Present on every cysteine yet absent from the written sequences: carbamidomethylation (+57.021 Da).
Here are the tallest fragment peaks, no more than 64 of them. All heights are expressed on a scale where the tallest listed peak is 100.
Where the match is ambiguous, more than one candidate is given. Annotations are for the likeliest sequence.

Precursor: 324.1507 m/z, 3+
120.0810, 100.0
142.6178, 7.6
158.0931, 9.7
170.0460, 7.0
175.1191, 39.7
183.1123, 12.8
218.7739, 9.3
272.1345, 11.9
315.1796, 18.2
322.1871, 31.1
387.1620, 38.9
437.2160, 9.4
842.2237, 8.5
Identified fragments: 175.1191 -> y1, 322.1871 -> y2, 437.2160 -> y3, 272.1345 -> b2, 387.1620 -> b3, 158.0931 -> y1-NH3, 120.0810 -> imm F
Ranked matches:
1. RDDFDFR [high]
Share of listed intensity explained: 79%; Bond coverage: 5 of 6; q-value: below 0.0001; Order taken from the database: R1-D2

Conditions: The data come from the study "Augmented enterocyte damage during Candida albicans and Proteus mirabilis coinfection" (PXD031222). Species in the dataset: Candida albicans and Proteus mirabilis HI4320. Recorded for this sample: strain: HI4320; medium: KBM cell culture medium; treatment: none (unconditioned medium); time: 5 h. Enzymatic digestion was performed using trypsin. The instrument was Q Exactive HF.